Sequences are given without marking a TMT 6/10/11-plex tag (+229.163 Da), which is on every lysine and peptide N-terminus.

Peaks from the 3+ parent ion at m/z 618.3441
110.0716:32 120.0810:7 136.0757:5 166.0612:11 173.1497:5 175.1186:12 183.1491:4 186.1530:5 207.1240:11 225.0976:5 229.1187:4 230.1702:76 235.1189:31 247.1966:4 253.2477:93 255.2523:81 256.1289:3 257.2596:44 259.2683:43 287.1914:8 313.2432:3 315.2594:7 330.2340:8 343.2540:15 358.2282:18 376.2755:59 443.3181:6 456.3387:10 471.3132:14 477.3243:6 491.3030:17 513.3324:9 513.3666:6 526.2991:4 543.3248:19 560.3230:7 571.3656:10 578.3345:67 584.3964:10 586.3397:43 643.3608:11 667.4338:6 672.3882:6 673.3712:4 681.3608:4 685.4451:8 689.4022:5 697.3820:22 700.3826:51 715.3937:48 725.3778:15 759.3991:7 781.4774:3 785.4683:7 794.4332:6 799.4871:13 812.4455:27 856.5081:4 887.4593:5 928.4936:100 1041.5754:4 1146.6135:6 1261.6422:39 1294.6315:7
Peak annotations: {"y1 +K": 376.28, "y2 +D": 491.30, "y3 +S": 578.33, "y4 +H": 715.39, "y5 +P": 812.45, "b1 +G": 287.19, "b2 +A": 358.23, "b3 +L": 471.31, "b4 +D": 586.34, "b5 +G": 643.36, "b6 +G": 700.38, "b8 +LD": 928.49, "b9 +I": 1041.58, "y3-H2O": 560.32, "y4-H2O": 697.38, "y5-H2O": 794.43, "a2": 330.23, "a3": 443.32, "a6": 672.39, "int. PH-CO": 207.12, "int. HS": 225.10, "int. LD": 229.12, "int. PH": 235.12, "immonium H": 110.07, "intact tag": 230.17}
Candidate peptides: {"GALDGGLDIPHSDK": "99%"}
Intensity explained: 55%
Bond coverage: 12 of 13
Observed mass: 1852.010 Da

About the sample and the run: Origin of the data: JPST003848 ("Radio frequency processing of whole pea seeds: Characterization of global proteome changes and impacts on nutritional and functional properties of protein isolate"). The sample was taken from Lathyrus oleraceus subsp. oleraceus. Recorded for this sample: material: seed protein isolate. Digestion was done with trypsin. Measurements were performed with Q Exactive as the instrument.